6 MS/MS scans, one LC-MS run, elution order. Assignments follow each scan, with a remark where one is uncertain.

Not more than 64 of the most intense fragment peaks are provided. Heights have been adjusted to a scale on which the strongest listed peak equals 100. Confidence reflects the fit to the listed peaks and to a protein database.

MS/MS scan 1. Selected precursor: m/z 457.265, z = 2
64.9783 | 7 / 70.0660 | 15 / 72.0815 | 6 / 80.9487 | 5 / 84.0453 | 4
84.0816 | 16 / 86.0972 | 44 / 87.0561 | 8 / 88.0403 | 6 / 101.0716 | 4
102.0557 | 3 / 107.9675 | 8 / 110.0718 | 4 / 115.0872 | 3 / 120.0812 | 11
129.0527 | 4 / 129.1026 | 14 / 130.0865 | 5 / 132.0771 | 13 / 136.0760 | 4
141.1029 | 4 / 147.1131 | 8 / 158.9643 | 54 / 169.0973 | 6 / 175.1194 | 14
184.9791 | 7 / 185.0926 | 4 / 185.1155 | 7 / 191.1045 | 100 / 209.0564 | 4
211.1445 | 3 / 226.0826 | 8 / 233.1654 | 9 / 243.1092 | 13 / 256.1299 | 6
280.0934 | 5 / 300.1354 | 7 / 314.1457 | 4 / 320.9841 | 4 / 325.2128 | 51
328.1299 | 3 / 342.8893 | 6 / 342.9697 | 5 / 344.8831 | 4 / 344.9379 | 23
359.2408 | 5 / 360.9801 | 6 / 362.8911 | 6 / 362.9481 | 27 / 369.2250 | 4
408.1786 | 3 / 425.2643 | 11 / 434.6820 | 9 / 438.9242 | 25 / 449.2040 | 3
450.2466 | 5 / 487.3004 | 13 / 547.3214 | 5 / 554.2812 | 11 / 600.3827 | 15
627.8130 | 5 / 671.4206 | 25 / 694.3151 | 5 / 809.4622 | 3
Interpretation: NQAIQALR, probability 0.99
Elemental formula: C38H68N14O12; Monoisotopic mass: 912.5141 Da; Order not shown by the fragments: N1-Q2, A6-L7
Assignments:
64.9783 | 7 "unknown" / 70.0660 | 15 "unknown" / 72.0815 | 6 "unknown" / 80.9487 | 5 "unknown" / 84.0453 | 4 "imm Q-NH3"
84.0816 | 16 "unknown" / 86.0972 | 44 "imm L/I" / 87.0561 | 8 "a1+" / 88.0403 | 6 "unknown" / 101.0716 | 4 "imm Q"
102.0557 | 3 "unknown" / 107.9675 | 8 "unknown" / 110.0718 | 4 "unknown" / 115.0872 | 3 "unknown" / 120.0812 | 11 "unknown"
129.0527 | 4 "unknown" / 129.1026 | 14 "unknown" / 130.0865 | 5 "unknown" / 132.0771 | 13 "unknown" / 136.0760 | 4 "unknown"
141.1029 | 4 "unknown" / 147.1131 | 8 "unknown" / 158.9643 | 54 "unknown" / 169.0973 | 6 "unknown" / 175.1194 | 14 "y1+"
184.9791 | 7 "unknown" / 185.0926 | 4 "unknown" / 185.1155 | 7 "unknown" / 191.1045 | 100 "unknown" / 209.0564 | 4 "unknown"
211.1445 | 3 "unknown" / 226.0826 | 8 "b2-NH3+" / 233.1654 | 9 "unknown" / 243.1092 | 13 "b2+" / 256.1299 | 6 "unknown"
280.0934 | 5 "unknown" / 300.1354 | 7 "unknown" / 314.1457 | 4 "b3+" / 320.9841 | 4 "unknown" / 325.2128 | 51 "unknown"
328.1299 | 3 "unknown" / 342.8893 | 6 "unknown" / 342.9697 | 5 "unknown" / 344.8831 | 4 "unknown" / 344.9379 | 23 "unknown"
359.2408 | 5 "y3+" / 360.9801 | 6 "unknown" / 362.8911 | 6 "unknown" / 362.9481 | 27 "unknown" / 369.2250 | 4 "unknown"
408.1786 | 3 "unknown" / 425.2643 | 11 "unknown" / 434.6820 | 9 "unknown" / 438.9242 | 25 "unknown" / 449.2040 | 3 "unknown"
450.2466 | 5 "unknown" / 487.3004 | 13 "y4+" / 547.3214 | 5 "unknown" / 554.2812 | 11 "unknown" / 600.3827 | 15 "y5+"
627.8130 | 5 "unknown" / 671.4206 | 25 "y6+" / 694.3151 | 5 "unknown" / 809.4622 | 3 "unknown"

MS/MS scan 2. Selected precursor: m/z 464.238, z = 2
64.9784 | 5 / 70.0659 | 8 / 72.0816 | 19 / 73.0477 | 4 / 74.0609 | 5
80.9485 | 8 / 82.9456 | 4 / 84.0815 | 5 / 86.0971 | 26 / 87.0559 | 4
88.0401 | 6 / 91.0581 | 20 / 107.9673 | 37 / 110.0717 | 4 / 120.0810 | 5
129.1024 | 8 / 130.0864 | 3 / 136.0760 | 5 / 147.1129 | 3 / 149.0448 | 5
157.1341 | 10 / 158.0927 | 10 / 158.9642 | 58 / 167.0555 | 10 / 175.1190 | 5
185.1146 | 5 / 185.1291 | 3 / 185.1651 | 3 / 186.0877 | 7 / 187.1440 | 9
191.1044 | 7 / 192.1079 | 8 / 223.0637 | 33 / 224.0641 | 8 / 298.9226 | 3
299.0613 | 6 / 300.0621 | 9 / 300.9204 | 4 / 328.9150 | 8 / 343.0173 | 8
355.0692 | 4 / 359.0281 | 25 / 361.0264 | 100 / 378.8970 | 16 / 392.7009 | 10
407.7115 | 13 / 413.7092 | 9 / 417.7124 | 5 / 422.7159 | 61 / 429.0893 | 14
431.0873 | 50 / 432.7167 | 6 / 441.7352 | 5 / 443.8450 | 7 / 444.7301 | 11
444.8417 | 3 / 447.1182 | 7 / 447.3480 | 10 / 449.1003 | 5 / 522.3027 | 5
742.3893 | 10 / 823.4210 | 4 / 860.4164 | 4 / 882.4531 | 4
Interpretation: NAGYYALR, probability 0.90
Elemental formula: C42H62N12O12; Monoisotopic mass: 926.4610 Da; Order not shown by the fragments: N1-A2, G3-Y4, Y5-L7
Assignments:
64.9784 | 5 "unknown" / 70.0659 | 8 "unknown" / 72.0816 | 19 "unknown" / 73.0477 | 4 "unknown" / 74.0609 | 5 "unknown"
80.9485 | 8 "unknown" / 82.9456 | 4 "unknown" / 84.0815 | 5 "unknown" / 86.0971 | 26 "imm L/I" / 87.0559 | 4 "a1+"
88.0401 | 6 "unknown" / 91.0581 | 20 "unknown" / 107.9673 | 37 "unknown" / 110.0717 | 4 "unknown" / 120.0810 | 5 "unknown"
129.1024 | 8 "unknown" / 130.0864 | 3 "unknown" / 136.0760 | 5 "imm Y" / 147.1129 | 3 "unknown" / 149.0448 | 5 "unknown"
157.1341 | 10 "unknown" / 158.0927 | 10 "a2+" / 158.9642 | 58 "unknown" / 167.0555 | 10 "unknown" / 175.1190 | 5 "y1+"
185.1146 | 5 "unknown" / 185.1291 | 3 "unknown" / 185.1651 | 3 "unknown" / 186.0877 | 7 "b2+" / 187.1440 | 9 "unknown"
191.1044 | 7 "unknown" / 192.1079 | 8 "unknown" / 223.0637 | 33 "unknown" / 224.0641 | 8 "unknown" / 298.9226 | 3 "unknown"
299.0613 | 6 "unknown" / 300.0621 | 9 "unknown" / 300.9204 | 4 "unknown" / 328.9150 | 8 "unknown" / 343.0173 | 8 "unknown"
355.0692 | 4 "unknown" / 359.0281 | 25 "unknown" / 361.0264 | 100 "unknown" / 378.8970 | 16 "unknown" / 392.7009 | 10 "unknown"
407.7115 | 13 "unknown" / 413.7092 | 9 "unknown" / 417.7124 | 5 "unknown" / 422.7159 | 61 "unknown" / 429.0893 | 14 "unknown"
431.0873 | 50 "unknown" / 432.7167 | 6 "unknown" / 441.7352 | 5 "unknown" / 443.8450 | 7 "unknown" / 444.7301 | 11 "unknown"
444.8417 | 3 "unknown" / 447.1182 | 7 "unknown" / 447.3480 | 10 "unknown" / 449.1003 | 5 "unknown" / 522.3027 | 5 "y4+"
742.3893 | 10 "y6+" / 823.4210 | 4 "unknown" / 860.4164 | 4 "unknown" / 882.4531 | 4 "unknown"

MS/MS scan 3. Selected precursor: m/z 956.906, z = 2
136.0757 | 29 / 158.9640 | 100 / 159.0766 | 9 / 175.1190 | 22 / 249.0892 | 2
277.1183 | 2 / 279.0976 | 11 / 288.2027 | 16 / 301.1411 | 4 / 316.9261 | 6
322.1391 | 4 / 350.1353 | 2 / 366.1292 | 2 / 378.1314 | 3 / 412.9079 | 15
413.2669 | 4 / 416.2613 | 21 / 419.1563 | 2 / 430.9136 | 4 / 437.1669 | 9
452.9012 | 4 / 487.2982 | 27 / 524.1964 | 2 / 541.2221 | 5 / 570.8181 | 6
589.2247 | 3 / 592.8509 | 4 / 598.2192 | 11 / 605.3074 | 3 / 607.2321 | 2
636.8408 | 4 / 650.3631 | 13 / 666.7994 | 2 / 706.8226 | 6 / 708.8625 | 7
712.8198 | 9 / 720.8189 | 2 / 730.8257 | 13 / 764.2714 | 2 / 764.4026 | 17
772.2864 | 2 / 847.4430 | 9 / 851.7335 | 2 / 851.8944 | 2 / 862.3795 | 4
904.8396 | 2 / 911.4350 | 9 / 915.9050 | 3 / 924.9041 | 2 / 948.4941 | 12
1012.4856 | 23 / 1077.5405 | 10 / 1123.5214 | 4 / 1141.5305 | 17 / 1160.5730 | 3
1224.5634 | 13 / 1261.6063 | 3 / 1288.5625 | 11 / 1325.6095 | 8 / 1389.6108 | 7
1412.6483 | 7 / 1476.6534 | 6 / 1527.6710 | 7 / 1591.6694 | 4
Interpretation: SAYDSTM[Oxidation]ETM[Oxidation]NYAQIR, probability 0.99
Elemental formula: C78H121N21O31S2; Monoisotopic mass: 1911.7979 Da; Order not shown by the fragments: S1-A2
Assignments:
136.0757 | 29 "imm Y" / 158.9640 | 100 "unknown" / 159.0766 | 9 "b2+" / 175.1190 | 22 "y1+" / 249.0892 | 2 "int. TM[Oxidation]"
277.1183 | 2 "unknown" / 279.0976 | 11 "int. YD" / 288.2027 | 16 "y2+" / 301.1411 | 4 "unknown" / 316.9261 | 6 "unknown"
322.1391 | 4 "b3+" / 350.1353 | 2 "int. AYD" / 366.1292 | 2 "int. YDS" / 378.1314 | 3 "int. TM[Oxidation]E" / 412.9079 | 15 "unknown"
413.2669 | 4 "unknown" / 416.2613 | 21 "y3+" / 419.1563 | 2 "b4-H2O+" / 430.9136 | 4 "unknown" / 437.1669 | 9 "b4+"
452.9012 | 4 "unknown" / 487.2982 | 27 "y4+" / 524.1964 | 2 "b5+" / 541.2221 | 5 "unknown" / 570.8181 | 6 "unknown"
589.2247 | 3 "unknown" / 592.8509 | 4 "unknown" / 598.2192 | 11 "unknown" / 605.3074 | 3 "unknown" / 607.2321 | 2 "b6-H2O+"
636.8408 | 4 "unknown" / 650.3631 | 13 "y5+" / 666.7994 | 2 "unknown" / 706.8226 | 6 "unknown" / 708.8625 | 7 "unknown"
712.8198 | 9 "unknown" / 720.8189 | 2 "unknown" / 730.8257 | 13 "unknown" / 764.2714 | 2 "unknown" / 764.4026 | 17 "y6+"
772.2864 | 2 "b7+" / 847.4430 | 9 "y7-CH4SO+" / 851.7335 | 2 "unknown" / 851.8944 | 2 "unknown" / 862.3795 | 4 "unknown"
904.8396 | 2 "unknown" / 911.4350 | 9 "y7+" / 915.9050 | 3 "unknown" / 924.9041 | 2 "prec-CH4SO++" / 948.4941 | 12 "y8-CH4SO+"
1012.4856 | 23 "y8+" / 1077.5405 | 10 "unknown" / 1123.5214 | 4 "y9-H2O+" / 1141.5305 | 17 "y9+" / 1160.5730 | 3 "unknown"
1224.5634 | 13 "y10-CH4SO+" / 1261.6063 | 3 "unknown" / 1288.5625 | 11 "y10+" / 1325.6095 | 8 "y11-CH4SO+" / 1389.6108 | 7 "y11+"
1412.6483 | 7 "y12-CH4SO+" / 1476.6534 | 6 "y12+" / 1527.6710 | 7 "y13-CH4SO+" / 1591.6694 | 4 "y13+"

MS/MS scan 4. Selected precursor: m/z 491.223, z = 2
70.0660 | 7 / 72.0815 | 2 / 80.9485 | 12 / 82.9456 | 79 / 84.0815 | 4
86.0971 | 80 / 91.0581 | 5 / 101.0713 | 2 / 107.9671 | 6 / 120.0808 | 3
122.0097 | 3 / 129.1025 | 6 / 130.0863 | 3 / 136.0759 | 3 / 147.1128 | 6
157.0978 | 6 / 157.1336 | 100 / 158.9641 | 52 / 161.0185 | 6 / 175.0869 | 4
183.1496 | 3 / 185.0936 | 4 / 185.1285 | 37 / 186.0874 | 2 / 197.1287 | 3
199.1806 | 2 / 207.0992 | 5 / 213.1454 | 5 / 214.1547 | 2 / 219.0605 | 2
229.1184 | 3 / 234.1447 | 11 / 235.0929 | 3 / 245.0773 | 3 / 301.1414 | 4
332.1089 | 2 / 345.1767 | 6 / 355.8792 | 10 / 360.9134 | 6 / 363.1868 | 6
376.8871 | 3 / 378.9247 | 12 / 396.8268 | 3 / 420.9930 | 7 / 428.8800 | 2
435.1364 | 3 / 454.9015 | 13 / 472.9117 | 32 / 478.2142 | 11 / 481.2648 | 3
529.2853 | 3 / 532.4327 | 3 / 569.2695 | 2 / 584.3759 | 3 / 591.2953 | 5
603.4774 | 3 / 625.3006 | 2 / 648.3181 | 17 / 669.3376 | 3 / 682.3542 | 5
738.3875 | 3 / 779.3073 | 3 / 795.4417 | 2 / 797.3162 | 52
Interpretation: ALC[+45.9877]GLDESK, probability 0.90
Assignments:
70.0660 | 7 "unknown" / 72.0815 | 2 "unknown" / 80.9485 | 12 "unknown" / 82.9456 | 79 "unknown" / 84.0815 | 4 "imm K-NH3"
86.0971 | 80 "imm L/I" / 91.0581 | 5 "unknown" / 101.0713 | 2 "unknown" / 107.9671 | 6 "unknown" / 120.0808 | 3 "unknown"
122.0097 | 3 "unknown" / 129.1025 | 6 "y1-H2O+" / 130.0863 | 3 "y1-NH3+" / 136.0759 | 3 "unknown" / 147.1128 | 6 "y1+"
157.0978 | 6 "unknown" / 157.1336 | 100 "a2+" / 158.9641 | 52 "unknown" / 161.0185 | 6 "unknown" / 175.0869 | 4 "unknown"
183.1496 | 3 "unknown" / 185.0936 | 4 "unknown" / 185.1285 | 37 "b2+" / 186.0874 | 2 "unknown" / 197.1287 | 3 "unknown"
199.1806 | 2 "unknown" / 207.0992 | 5 "unknown" / 213.1454 | 5 "unknown" / 214.1547 | 2 "unknown" / 219.0605 | 2 "unknown"
229.1184 | 3 "int. LD" / 234.1447 | 11 "y2+" / 235.0929 | 3 "unknown" / 245.0773 | 3 "int. DE" / 301.1414 | 4 "unknown"
332.1089 | 2 "int. DES" / 345.1767 | 6 "y3-H2O+" / 355.8792 | 10 "unknown" / 360.9134 | 6 "unknown" / 363.1868 | 6 "y3+"
376.8871 | 3 "unknown" / 378.9247 | 12 "unknown" / 396.8268 | 3 "unknown" / 420.9930 | 7 "unknown" / 428.8800 | 2 "unknown"
435.1364 | 3 "int. C[+45.9877]GLD" / 454.9015 | 13 "unknown" / 472.9117 | 32 "unknown" / 478.2142 | 11 "y4+" / 481.2648 | 3 "unknown"
529.2853 | 3 "unknown" / 532.4327 | 3 "unknown" / 569.2695 | 2 "unknown" / 584.3759 | 3 "unknown" / 591.2953 | 5 "y5+"
603.4774 | 3 "unknown" / 625.3006 | 2 "unknown" / 648.3181 | 17 "y6+" / 669.3376 | 3 "unknown" / 682.3542 | 5 "unknown"
738.3875 | 3 "unknown" / 779.3073 | 3 "y7-H2O+" / 795.4417 | 2 "unknown" / 797.3162 | 52 "y7+"

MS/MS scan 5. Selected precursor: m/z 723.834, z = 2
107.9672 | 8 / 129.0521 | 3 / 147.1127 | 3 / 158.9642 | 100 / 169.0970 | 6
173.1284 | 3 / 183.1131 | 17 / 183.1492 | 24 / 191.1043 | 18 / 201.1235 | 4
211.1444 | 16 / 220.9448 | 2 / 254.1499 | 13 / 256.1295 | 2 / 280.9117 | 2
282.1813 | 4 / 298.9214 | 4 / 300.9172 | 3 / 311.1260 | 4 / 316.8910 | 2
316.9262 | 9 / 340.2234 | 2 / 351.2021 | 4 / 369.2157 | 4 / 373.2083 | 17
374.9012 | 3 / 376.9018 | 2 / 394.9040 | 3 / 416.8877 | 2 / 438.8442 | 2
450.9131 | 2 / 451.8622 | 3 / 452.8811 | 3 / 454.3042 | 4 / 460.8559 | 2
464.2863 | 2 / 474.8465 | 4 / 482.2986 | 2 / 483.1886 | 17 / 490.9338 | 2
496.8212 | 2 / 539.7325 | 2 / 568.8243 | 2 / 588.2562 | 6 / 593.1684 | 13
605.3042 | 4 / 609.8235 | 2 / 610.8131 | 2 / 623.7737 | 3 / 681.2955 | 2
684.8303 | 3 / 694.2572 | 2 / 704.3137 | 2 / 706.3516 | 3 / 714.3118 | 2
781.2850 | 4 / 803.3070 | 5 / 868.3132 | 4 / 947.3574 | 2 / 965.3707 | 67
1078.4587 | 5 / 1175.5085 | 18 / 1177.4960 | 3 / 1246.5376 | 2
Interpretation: LSAPLPSSC[+45.9877]GDPEK, probability 0.90
Assignments:
107.9672 | 8 "unknown" / 129.0521 | 3 "unknown" / 147.1127 | 3 "y1+" / 158.9642 | 100 "unknown" / 169.0970 | 6 "int. AP"
173.1284 | 3 "a2+" / 183.1131 | 17 "b2-H2O+" / 183.1492 | 24 "int. PL-CO" / 191.1043 | 18 "unknown" / 201.1235 | 4 "b2+"
211.1444 | 16 "int. PL" / 220.9448 | 2 "unknown" / 254.1499 | 13 "b3-H2O+" / 256.1295 | 2 "int. SAP" / 280.9117 | 2 "unknown"
282.1813 | 4 "int. APL" / 298.9214 | 4 "unknown" / 300.9172 | 3 "unknown" / 311.1260 | 4 "unknown" / 316.8910 | 2 "unknown"
316.9262 | 9 "unknown" / 340.2234 | 2 "unknown" / 351.2021 | 4 "b4-H2O+" / 369.2157 | 4 "b4+" / 373.2083 | 17 "y3+"
374.9012 | 3 "unknown" / 376.9018 | 2 "unknown" / 394.9040 | 3 "unknown" / 416.8877 | 2 "unknown" / 438.8442 | 2 "unknown"
450.9131 | 2 "unknown" / 451.8622 | 3 "unknown" / 452.8811 | 3 "unknown" / 454.3042 | 4 "a5+" / 460.8559 | 2 "unknown"
464.2863 | 2 "b5-H2O+" / 474.8465 | 4 "unknown" / 482.2986 | 2 "b5+" / 483.1886 | 17 "y9++" / 490.9338 | 2 "unknown"
496.8212 | 2 "unknown" / 539.7325 | 2 "y10++" / 568.8243 | 2 "unknown" / 588.2562 | 6 "y11++" / 593.1684 | 13 "int. PSSC[+45.9877]GD"
605.3042 | 4 "unknown" / 609.8235 | 2 "unknown" / 610.8131 | 2 "unknown" / 623.7737 | 3 "y12++" / 681.2955 | 2 "unknown"
684.8303 | 3 "unknown" / 694.2572 | 2 "y6+" / 704.3137 | 2 "unknown" / 706.3516 | 3 "unknown" / 714.3118 | 2 "unknown"
781.2850 | 4 "y7+" / 803.3070 | 5 "unknown" / 868.3132 | 4 "y8+" / 947.3574 | 2 "y9-H2O+" / 965.3707 | 67 "y9+"
1078.4587 | 5 "y10+" / 1175.5085 | 18 "y11+" / 1177.4960 | 3 "unknown" / 1246.5376 | 2 "y12+"

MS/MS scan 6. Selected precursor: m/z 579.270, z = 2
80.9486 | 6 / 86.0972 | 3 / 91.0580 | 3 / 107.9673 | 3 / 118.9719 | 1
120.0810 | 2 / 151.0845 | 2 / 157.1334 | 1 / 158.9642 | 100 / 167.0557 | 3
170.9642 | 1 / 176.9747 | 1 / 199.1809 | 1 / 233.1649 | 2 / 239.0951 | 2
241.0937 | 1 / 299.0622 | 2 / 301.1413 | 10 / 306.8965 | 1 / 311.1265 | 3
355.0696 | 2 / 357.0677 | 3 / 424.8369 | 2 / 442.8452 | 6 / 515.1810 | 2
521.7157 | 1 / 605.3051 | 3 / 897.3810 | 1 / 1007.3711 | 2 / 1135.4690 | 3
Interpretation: LFNTAVC[+45.9877]ESK, probability 0.60
Assignments:
80.9486 | 6 "unknown" / 86.0972 | 3 "imm L/I" / 91.0580 | 3 "unknown" / 107.9673 | 3 "unknown" / 118.9719 | 1 "unknown"
120.0810 | 2 "imm F" / 151.0845 | 2 "unknown" / 157.1334 | 1 "unknown" / 158.9642 | 100 "unknown" / 167.0557 | 3 "unknown"
170.9642 | 1 "unknown" / 176.9747 | 1 "unknown" / 199.1809 | 1 "unknown" / 233.1649 | 2 "a2+" / 239.0951 | 2 "unknown"
241.0937 | 1 "unknown" / 299.0622 | 2 "unknown" / 301.1413 | 10 "unknown" / 306.8965 | 1 "unknown" / 311.1265 | 3 "unknown"
355.0696 | 2 "unknown" / 357.0677 | 3 "unknown" / 424.8369 | 2 "unknown" / 442.8452 | 6 "unknown" / 515.1810 | 2 "unknown"
521.7157 | 1 "unknown" / 605.3051 | 3 "unknown" / 897.3810 | 1 "y8+" / 1007.3711 | 2 "unknown" / 1135.4690 | 3 "unknown"

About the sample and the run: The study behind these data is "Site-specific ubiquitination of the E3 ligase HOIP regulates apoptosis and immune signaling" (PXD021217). The specimen is from Homo sapiens. The sample: strain: HEK293T; material: cells; extract: GST-linear TUBE pulldown, in-gel tryptic digest. The protease here was trypsin. These are HCD spectra acquired on Q Exactive.